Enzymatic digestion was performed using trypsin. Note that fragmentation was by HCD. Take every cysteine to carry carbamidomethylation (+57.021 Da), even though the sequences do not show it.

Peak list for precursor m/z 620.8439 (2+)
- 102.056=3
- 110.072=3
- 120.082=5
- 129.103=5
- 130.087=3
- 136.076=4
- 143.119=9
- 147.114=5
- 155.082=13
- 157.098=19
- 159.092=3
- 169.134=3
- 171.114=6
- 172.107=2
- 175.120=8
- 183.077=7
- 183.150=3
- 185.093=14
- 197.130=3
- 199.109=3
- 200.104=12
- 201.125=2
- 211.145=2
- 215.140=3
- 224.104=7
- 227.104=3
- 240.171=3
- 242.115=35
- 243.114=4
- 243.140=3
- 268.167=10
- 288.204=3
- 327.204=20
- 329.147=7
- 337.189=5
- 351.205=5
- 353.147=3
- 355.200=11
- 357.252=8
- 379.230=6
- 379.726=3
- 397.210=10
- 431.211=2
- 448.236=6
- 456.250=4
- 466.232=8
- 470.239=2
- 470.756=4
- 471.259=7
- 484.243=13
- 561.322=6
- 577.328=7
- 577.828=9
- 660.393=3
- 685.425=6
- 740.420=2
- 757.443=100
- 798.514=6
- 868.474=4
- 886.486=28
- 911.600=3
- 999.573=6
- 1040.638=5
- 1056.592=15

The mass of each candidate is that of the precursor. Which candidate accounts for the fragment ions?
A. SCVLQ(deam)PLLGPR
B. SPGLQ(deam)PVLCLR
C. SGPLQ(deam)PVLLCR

Option B.

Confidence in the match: 99%
Peak assignments: int(GL-CO) at 143.12, int(PG) at 155.08, a2 at 157.10, int(PV-CO) at 169.13, int(GL) at 171.11, y1 at 175.12, b2 at 185.09, int(PV) at 197.13, int(Q(deam)P-CO) at 199.11, b3-H2O at 224.10, int(Q(deam)P) at 227.10, b3 at 242.12, int(PGL) at 268.17, y2 at 288.20, a4 at 327.20, b4-H2O at 337.19, b4 at 355.20, int(PGLQ(deam)) at 397.21, y3-NH3 at 431.21, y3 at 448.24, a5 at 456.25, b5-H2O at 466.23, b5 at 484.24, y4 at 561.32, y10++ at 577.33, y10++ 13C at 577.83, y5 at 660.39, y6-NH3 at 740.42, y6 at 757.44, y7 at 886.49, y8 at 999.57, y9 at 1056.59